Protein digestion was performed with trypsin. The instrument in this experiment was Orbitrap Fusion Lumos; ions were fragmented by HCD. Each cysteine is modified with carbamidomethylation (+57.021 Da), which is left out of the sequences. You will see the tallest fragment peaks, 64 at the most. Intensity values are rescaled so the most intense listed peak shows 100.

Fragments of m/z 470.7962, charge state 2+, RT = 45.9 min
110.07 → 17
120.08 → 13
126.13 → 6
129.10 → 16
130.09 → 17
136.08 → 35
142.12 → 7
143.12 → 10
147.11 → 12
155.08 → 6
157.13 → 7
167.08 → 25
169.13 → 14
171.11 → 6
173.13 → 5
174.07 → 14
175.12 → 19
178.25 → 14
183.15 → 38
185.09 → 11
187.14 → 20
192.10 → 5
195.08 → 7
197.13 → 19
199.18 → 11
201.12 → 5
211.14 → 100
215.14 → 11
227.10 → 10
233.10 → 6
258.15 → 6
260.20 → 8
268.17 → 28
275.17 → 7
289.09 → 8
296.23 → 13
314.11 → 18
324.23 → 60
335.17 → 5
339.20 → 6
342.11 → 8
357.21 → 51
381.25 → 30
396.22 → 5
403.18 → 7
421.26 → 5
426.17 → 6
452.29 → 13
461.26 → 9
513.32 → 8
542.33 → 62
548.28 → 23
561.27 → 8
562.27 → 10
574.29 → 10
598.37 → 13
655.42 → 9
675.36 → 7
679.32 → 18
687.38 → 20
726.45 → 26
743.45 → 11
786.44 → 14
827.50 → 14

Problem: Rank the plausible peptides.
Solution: LTALPGIGAK
Posterior probability: 0.99
Other contenders: none

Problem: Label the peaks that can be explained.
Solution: 147.11 y1, 275.17 y3, 542.33 y6, 655.42 y7, 726.45 y8, 827.50 y9, 215.14 b2, 129.10 y1-H2O, 130.09 y1-NH3, 201.12 y2-NH3, 258.15 y3-NH3, 197.13 b2-H2O, 268.17 b3-H2O, 381.25 b4-H2O, 187.14 a2, 339.20 internal ALPG, 396.22 internal PGIGA

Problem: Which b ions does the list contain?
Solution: b2.

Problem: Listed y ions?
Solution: y1, y3, y6, y7, y8 and y9.